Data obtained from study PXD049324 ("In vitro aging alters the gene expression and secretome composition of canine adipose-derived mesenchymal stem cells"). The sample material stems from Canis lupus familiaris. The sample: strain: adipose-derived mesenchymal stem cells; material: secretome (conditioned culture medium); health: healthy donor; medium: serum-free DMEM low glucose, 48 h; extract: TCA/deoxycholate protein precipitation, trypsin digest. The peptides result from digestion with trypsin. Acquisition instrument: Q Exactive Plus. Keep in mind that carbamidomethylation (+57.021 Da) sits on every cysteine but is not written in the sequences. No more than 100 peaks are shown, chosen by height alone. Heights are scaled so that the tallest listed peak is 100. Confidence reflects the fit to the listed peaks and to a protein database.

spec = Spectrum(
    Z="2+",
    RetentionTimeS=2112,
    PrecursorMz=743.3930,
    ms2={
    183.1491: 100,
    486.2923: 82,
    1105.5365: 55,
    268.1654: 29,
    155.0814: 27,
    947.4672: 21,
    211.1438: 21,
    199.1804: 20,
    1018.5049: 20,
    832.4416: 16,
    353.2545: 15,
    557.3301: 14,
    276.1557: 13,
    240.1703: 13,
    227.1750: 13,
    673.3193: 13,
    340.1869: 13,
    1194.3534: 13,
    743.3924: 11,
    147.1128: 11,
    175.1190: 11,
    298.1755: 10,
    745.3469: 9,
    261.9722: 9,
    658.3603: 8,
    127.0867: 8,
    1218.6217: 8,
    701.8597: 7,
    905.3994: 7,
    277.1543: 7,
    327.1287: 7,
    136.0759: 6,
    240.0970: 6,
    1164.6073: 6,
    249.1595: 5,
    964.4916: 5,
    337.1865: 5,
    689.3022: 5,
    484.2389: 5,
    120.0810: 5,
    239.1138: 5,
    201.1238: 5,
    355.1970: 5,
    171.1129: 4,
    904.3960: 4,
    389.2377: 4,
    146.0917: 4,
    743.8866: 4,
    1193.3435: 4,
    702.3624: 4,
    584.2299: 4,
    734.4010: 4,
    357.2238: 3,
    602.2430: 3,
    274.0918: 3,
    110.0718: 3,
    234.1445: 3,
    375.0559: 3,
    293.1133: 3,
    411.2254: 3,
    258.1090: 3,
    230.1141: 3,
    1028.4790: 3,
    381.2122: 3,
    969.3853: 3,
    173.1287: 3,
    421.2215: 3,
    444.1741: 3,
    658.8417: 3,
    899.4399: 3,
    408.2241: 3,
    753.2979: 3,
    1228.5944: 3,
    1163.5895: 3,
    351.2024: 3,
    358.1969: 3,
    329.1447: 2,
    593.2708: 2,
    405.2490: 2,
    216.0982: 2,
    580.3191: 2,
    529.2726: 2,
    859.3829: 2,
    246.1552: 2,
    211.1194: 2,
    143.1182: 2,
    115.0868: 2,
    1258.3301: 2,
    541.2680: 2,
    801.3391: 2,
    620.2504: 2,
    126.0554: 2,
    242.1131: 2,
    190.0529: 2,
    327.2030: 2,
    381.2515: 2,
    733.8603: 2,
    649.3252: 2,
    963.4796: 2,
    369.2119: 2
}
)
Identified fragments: 147.1128 y1 +K | 276.1557 y2 +E | 389.2377 y3 +L | 486.2923 y4 +P | 557.3301 y5 +A | 832.4416 y8 +SST | 947.4672 y9 +D | 1018.5049 y10 +A | 1105.5365 y11 +S | 1218.6217 y12 +I | 171.1129 b2 +LG | 268.1654 b3 +P | 381.2515 b4 +I | 143.1182 a2 | 240.1703 a3 | 353.2545 a4 | 743.3924 precursor++ | 298.1755 int(PIS) | 340.1869 int(PLE) | 355.1970 int(GPIS) | 369.2119 int(PISA) | 411.2254 int(APLE) | 484.2389 int(PISAD)
Top candidate: LGPISADSSTAPLEK
Confidence: 0.99
Modifications: none
Molecular formula: C64H108N16O24
Monoisotopic mass: 1484.7722 Da
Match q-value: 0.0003
Protein match: Tenascin XB (TNXB, A0A8P0S6X1)
Residues: 2021-2035
Organism: Canis lupus